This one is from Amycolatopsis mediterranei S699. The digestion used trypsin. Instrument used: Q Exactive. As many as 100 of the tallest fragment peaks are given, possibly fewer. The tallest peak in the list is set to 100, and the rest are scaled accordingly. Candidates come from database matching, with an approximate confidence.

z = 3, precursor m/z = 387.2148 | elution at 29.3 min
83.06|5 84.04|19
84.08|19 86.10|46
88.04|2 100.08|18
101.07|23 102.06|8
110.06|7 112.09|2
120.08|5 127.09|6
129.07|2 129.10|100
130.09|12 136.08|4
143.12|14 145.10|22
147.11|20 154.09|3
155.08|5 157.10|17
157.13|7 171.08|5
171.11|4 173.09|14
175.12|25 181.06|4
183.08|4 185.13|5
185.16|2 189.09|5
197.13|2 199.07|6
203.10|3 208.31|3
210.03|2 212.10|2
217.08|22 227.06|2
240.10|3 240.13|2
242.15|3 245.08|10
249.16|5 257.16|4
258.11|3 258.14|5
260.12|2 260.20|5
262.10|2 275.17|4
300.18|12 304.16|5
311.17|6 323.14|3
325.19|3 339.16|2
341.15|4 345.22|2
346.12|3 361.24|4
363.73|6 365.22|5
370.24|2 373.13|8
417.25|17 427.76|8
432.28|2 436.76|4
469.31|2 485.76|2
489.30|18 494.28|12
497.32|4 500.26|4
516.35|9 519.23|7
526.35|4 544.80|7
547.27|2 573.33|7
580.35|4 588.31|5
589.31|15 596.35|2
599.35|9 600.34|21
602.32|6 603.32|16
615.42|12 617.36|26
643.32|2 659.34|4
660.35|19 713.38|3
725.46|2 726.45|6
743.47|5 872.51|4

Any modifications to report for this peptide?
No, none.

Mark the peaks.
y1	147.11
y2	275.17
y4	516.35
y5	615.42
y6	743.47
y7	872.51
y7 2+	436.76
y8 2+	494.28
y9 2+	544.80
b2	173.09
y1-H2O	129.10
y1-NH3	130.09
y2-H2O	257.16
y2-NH3	258.14
y3-H2O	370.24
y6-NH3	726.45
y6-NH3 2+	363.73
y7-H2O 2+	427.76
y8-NH3 2+	485.76
b2-H2O	155.08
a2	145.10
a3	260.12
int TDE	346.12
int DEQ	373.13
int QVKL	469.31
imm E-H2O	84.04
imm K-NH3	84.08
imm L/I	86.10
imm D	88.04
imm Q	101.07
imm E	102.06

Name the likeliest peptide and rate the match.
1) ATDEQVKLQK - almost certain
Likely also present: GVQGATLK (2+), giving b2 157.10, y2 260.20, y3 361.24, y4 432.28, y5 489.30, y6 617.36